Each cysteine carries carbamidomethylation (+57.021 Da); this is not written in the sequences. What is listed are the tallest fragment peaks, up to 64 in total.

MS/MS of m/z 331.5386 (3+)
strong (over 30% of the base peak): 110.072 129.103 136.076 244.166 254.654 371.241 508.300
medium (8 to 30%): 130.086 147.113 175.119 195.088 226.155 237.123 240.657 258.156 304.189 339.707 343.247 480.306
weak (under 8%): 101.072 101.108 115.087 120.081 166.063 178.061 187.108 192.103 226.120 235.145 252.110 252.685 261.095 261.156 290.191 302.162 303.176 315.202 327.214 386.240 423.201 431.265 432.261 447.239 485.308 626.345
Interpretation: RTIHVAAPK
Match probability: 99%
Next best: -
PTMs: none
Theoretical neutral mass: 991.5927 Da
Precursor error: +1.3 ppm
Matched intensity: 75%
Protein: Chaperone dnaK (NCU00692, Q7SHW2)
Location: 450-458
Fragment matches: y1 +K = 147.11, y2 +P = 244.17, y3 +A = 315.20, y4 +A = 386.24, y5 +V = 485.31, b2 +RT = 258.16, b3 +I = 371.24, b4 +H = 508.30, b4 2+ = 254.65, b5 2+ +V = 304.19, b6 2+ +A = 339.71, y1-H2O = 129.10, y1-NH3 = 130.09, y2-H2O = 226.16, y6-NH3 2+ = 303.18, a3 = 343.25, a4 = 480.31, immonium K = 101.11, immonium H = 110.07

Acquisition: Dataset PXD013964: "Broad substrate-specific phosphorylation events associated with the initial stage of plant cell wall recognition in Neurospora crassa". Sample species: Neurospora crassa. Proteins were subjected to digestion with trypsin. For these measurements the instrument was Q Exactive.